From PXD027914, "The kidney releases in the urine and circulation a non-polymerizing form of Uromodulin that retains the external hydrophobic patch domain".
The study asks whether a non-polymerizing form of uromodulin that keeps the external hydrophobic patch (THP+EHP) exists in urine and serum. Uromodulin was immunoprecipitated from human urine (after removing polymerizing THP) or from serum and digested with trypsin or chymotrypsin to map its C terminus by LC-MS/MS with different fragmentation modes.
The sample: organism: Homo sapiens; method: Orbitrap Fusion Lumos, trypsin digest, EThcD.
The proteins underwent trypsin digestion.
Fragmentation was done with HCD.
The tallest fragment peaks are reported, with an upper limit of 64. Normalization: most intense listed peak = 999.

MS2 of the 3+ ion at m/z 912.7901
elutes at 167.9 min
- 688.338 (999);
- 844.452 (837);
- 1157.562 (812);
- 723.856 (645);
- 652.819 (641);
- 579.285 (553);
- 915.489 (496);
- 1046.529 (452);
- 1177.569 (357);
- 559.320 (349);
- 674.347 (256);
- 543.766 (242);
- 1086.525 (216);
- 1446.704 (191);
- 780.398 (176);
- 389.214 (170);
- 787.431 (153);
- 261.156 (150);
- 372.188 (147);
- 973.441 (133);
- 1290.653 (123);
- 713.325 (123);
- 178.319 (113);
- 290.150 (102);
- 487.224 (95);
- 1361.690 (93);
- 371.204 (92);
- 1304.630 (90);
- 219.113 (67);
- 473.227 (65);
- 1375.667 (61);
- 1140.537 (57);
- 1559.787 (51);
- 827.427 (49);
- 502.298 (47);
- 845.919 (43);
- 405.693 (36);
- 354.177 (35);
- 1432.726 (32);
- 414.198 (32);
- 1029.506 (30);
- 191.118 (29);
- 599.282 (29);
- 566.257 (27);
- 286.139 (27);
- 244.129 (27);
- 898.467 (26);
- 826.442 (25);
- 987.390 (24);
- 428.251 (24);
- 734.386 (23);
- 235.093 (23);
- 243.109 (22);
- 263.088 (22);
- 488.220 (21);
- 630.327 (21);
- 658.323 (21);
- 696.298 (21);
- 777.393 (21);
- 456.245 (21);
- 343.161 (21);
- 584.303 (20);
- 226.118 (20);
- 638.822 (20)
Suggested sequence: FPDPAANPYLAFAALMMAGLDGIQNK
Estimated confidence: low
Other contenders: PFDPAANPYLAFAALMMAGLDGIQNK, low
The peaks leave doubt about the order of one residue pair.
Measured neutral mass: 2735.348 Da
Peak annotations for the leading candidate: 844.452 y8, 1157.562 b11, 915.489 y9, 1046.529 y10, 1177.569 y11, 559.320 y5, 674.347 y6, 1086.525 b10, 1446.704 b14, 389.214 y3, 787.431 y7, 261.156 y2, 372.188 y3-NH3, 973.441 b9, 1290.653 y12, 713.325 b7, 290.150 internal AFA, 1361.690 y13, 371.204 y3-H2O, 1304.630 b12, 219.113 internal AF, 1375.667 b13, 1140.537 b11-NH3, 1559.787 b15, 827.427 y8-NH3, 502.298 y4, 354.177 internal PAAN, 1432.726 y14, 414.198 internal DGIQ, 1029.506 y10-NH3, 191.118 internal AF-CO, 599.282 b6, 566.257 internal PDPAAN, 286.139 internal GLD, 244.129 y2-NH3, 898.467 y9-NH3, 826.442 y8-H2O, 235.093 internal MM-CO, 243.109 internal QN, 263.088 internal MM, 696.298 b7-NH3, 343.161 internal GLDG